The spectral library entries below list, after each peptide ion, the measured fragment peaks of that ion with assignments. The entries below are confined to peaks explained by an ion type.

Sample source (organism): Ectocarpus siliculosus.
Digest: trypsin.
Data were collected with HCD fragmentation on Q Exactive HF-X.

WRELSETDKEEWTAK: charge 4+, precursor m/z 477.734
147.113	933	y1
159.092	999	immonium W
201.124	841	y2-NH3
218.150	824	y2
319.199	559	y3
446.232	406	y7^2
455.208	356	b3-NH3
472.226	755	b3
503.744	277	y8^2
505.277	363	y4
554.270	803	y9^2
557.323	350	a4
585.315	501	b4
609.786	387	y10-H2O^2
634.320	349	y5
654.336	316	b5-H2O
662.306	404	y11^2
763.360	612	y6
Chance of being right: 99%

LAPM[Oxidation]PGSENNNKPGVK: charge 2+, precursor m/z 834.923
129.103	42	y1-H2O
147.113	21	y1
157.134	37	a2
185.129	35	b2
217.101	69	int. PM[Oxidation]-CO
245.096	978	int. PM[Oxidation]
282.183	45	b3
365.220	26	b4-CH4SO
382.248	20	y4-H2O
400.256	294	y4
429.217	83	b4
528.352	33	y5
611.810	29	y12-H2O^2
612.307	58	y12-NH3^2
620.818	449	y12^2
662.341	51	y13-CH4SO^2
694.334	93	y13^2
710.862	409	y14-CH4SO^2
733.862	55	y14-H2O^2
734.354	82	y14-NH3^2
742.862	999	y14^2
778.377	62	y15^2
802.924	86	precursor-CH4SO^2
870.488	48	y8
999.518	39	y9
1143.571	43	y11
1222.608	28	y12-H2O
1223.604	79	y12-NH3
1240.628	830	y12
1420.722	22	y14-CH4SO
Chance of being right: 99%

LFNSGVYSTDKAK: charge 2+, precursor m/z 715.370
120.081	535	immonium F
129.102	264	y1-H2O
130.087	83	y1-NH3
136.076	75	immonium Y
147.113	311	y1
218.150	108	y2
233.165	999	a2
244.128	77	int. SGV
259.104	121	int. NSG
261.160	468	b2
346.245	166	y3
358.174	101	b3-NH3
375.204	142	b3
461.276	61	y4
462.236	48	b4
519.261	65	b5
528.269	43	y10^2
562.321	74	y5
576.291	52	y11-H2O^2
576.784	65	y11-NH3^2
585.295	192	y11^2
649.352	253	y6
658.829	121	y12^2
706.369	43	precursor-H2O^2
706.865	72	precursor-H2O^2 isotope
812.416	552	y7
911.486	136	y8
968.505	333	y9
1055.537	318	y10
1151.578	50	y11-H2O
1152.560	100	y11-NH3
1169.581	449	y11
1316.662	51	y12
Chance of being right: 99%

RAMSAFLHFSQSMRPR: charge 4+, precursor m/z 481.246
175.119	768	y1
187.108	361	y4^3
272.175	171	y2
382.526	336	y9^3
431.220	239	y7^2
489.260	131	a5
504.756	999	y8^2
517.255	536	b5
573.285	748	y9^2
629.827	231	y10^2
636.332	179	a6
664.323	616	b6
749.418	297	a7
777.406	378	b7
Chance of being right: 99%

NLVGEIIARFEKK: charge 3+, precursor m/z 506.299
120.081	418	immonium F
129.102	290	y1-H2O
130.086	123	y1-NH3
147.113	243	y1
200.139	999	a2
228.136	276	b2
275.208	164	y2
286.139	120	int. VGE
327.201	71	b3
502.817	89	y8^2
595.849	556	y10^2
645.382	643	y11^2
707.419	87	y5
778.456	96	y6
891.546	138	y7
Chance of being right: 99%